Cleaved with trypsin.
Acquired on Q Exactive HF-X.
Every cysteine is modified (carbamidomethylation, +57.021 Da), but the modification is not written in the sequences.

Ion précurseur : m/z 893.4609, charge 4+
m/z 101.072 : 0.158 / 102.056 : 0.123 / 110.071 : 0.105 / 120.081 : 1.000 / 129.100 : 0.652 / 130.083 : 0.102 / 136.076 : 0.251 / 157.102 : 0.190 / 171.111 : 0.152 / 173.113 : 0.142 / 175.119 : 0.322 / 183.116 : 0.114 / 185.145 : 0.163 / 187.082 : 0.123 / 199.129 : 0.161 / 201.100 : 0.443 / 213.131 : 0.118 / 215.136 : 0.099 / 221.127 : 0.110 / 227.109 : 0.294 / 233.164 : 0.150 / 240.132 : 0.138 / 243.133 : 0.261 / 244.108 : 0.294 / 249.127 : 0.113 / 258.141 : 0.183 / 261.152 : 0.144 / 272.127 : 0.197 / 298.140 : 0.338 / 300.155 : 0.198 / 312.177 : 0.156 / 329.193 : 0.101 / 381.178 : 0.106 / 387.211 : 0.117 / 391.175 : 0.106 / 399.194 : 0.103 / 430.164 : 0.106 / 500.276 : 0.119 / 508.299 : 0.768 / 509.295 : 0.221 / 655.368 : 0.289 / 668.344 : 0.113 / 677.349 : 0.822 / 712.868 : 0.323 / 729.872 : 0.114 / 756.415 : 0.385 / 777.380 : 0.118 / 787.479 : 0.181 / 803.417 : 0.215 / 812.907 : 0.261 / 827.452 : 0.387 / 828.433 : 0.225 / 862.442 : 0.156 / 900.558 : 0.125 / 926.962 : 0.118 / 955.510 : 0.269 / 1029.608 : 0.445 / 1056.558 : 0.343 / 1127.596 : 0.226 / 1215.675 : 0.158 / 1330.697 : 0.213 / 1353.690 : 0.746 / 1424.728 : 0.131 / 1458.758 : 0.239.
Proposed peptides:
* GVTFLLRLEGEDQFLEVAEAPEATQATFPVHR, probability 0.99
Chemical formula: C161H248N42O50; Mass error: -0.3 ppm; Bond coverage: 22 of 31; Observed mass: 3569.814 Da; Residues whose order the peaks leave open: G1-T3, F4-R7, G10-E11, A18-E19, P21-E22, P29-V30
Peaks accounted for:
immonium Q: 101.072
immonium E: 102.056
immonium H: 110.071
immonium F: 120.081
a2: 129.100
internal VA: 171.111
y1: 175.119
b3-H2O: 240.132
internal LE: 243.133
b3: 258.141
internal EAP: 298.140
internal LEG: 300.155
y2: 312.177
y4: 508.299
y5: 655.368
y12-H2O++: 668.344
y12++: 677.349
y13++: 712.868
y6: 756.415
b7: 787.479
b14++: 803.417
y15++: 812.907
y7: 827.452
y16++: 862.442
b8: 900.558
y17++: 926.962
y8: 955.510
b9: 1029.608
y9: 1056.558
y10: 1127.596
b11: 1215.675
b12: 1330.697
y12: 1353.690
y13: 1424.728
b13: 1458.758